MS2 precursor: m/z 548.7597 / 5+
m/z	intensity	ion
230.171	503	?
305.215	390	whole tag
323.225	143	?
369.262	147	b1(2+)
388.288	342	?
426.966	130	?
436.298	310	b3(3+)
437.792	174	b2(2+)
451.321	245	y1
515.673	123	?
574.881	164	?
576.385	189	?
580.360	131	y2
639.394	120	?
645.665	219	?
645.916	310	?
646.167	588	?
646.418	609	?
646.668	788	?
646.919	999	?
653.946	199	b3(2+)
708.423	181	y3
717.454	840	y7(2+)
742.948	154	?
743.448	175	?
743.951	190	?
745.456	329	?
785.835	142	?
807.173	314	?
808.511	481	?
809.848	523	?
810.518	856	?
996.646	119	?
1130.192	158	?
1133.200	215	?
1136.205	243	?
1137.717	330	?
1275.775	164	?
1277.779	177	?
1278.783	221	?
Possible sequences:
* (+304.21)-K(+304.21)HK(+304.21)PPK(+304.21)VQEK(+304.21) (prob. 99%)
Precursor error: +0.7 ppm
Share of listed intensity explained: 21%
Source protein: Alpha-actinin-2 (Actn2, Q9JI91)
Observed mass: 2738.762 Da
Residues the ladder does not order: P4-V7

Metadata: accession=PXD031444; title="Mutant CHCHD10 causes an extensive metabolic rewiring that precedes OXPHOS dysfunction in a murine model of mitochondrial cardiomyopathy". Material from Mus musculus was analysed. Proteolysis: trypsin. The instrument in this experiment was Orbitrap Fusion Lumos; ions were fragmented by HCD.